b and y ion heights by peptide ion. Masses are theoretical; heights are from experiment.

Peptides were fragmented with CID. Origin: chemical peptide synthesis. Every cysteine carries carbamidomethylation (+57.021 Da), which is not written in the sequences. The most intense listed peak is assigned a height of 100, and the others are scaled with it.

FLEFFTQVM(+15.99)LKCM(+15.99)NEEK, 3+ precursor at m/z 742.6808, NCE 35
261.160	6	b2
390.202	5	b3
537.271	3	b4
607.764	3	y9++
657.299	7	y10++
684.339	3	b5
700.868	1	b11++
721.328	12	y11++
771.852	19	y12++
826.307	2	y6
845.386	30	y13++
913.445	1	b7
918.920	44	y14++
975.944	2	b15++
983.441	100	y15++
1012.514	1	b8
1040.465	5	b16++

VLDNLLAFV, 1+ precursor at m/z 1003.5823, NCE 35
442.230	4	b4
449.276	2	y4
555.314	9	b5
562.360	3	y5
668.398	13	b6
676.403	19	y6
739.435	17	b7
791.430	2	y7
886.503	100	b8
904.514	27	y8

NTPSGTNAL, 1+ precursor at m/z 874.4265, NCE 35
457.204	2	b5
475.251	1	y5
558.252	1	b6
659.336	100	y7
672.295	2	b7
743.332	10	b8
760.384	4	y8

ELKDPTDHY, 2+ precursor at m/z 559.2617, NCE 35
182.081	2	y1
243.134	2	b2
319.140	16	y2
371.229	4	b3
434.167	3	y3
438.198	27	y7++
468.725	100	b8++
486.256	26	b4
494.740	43	y8++
535.215	2	y4
632.267	96	y5
747.294	34	y6
799.383	7	b7
875.389	10	y7
936.442	2	b8

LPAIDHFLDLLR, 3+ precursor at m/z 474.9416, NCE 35
211.144	5	b2
324.179	5	b6++
388.737	8	y6++
397.713	12	b7++
401.287	5	y3
454.255	5	b8++
457.266	10	y7++
511.769	5	b9++
514.780	8	y8++
516.314	12	y4
571.322	12	y9++
606.840	93	y10++
629.398	12	y5
647.351	10	b6
655.367	100	y11++
776.466	3	y6

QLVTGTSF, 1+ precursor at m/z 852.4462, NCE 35
242.150	3	b2
253.118	2	y2
341.218	13	b3
354.166	5	y3
411.187	5	y4
442.266	16	b4
499.287	10	b5
512.235	100	y5
600.335	41	b6
611.304	44	y6
687.367	60	b7
724.388	2	y7

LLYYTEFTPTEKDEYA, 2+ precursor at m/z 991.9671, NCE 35
390.239	6	b3
553.302	4	b4
625.283	16	y5
654.350	5	b5
665.296	2	y11++
743.877	3	b12++
754.325	6	y6
783.392	14	b6
797.351	4	y13++
801.390	26	b13++
855.373	4	y7
865.912	98	b14++
878.883	23	y14++
930.461	25	b7
935.425	4	y15++
947.443	56	b15++
952.426	100	y8
1031.508	34	b8
1053.474	53	y9
1128.561	1	b9
1200.542	31	y10
1229.609	4	b10
1329.584	17	y11
1358.651	12	b11
1430.632	18	y12
1486.746	7	b12
1593.696	10	y13
1601.773	9	b13
1730.816	49	b14
1756.759	3	y14

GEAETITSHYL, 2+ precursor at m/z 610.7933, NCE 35
187.071	7	b2
258.108	11	b3
295.165	28	y2
387.151	19	b4
417.721	1	y7++
432.224	24	y3
463.714	11	b9++
482.243	3	y8++
488.199	24	b5
517.761	31	y9++
519.256	52	y4
545.246	46	b10++
582.283	16	y10++
601.283	85	b6
620.304	100	y5
702.330	19	b7
733.388	44	y6
789.362	10	b8
834.436	66	y7
926.421	71	b9
963.478	22	y8
1034.515	25	y9
1089.485	22	b10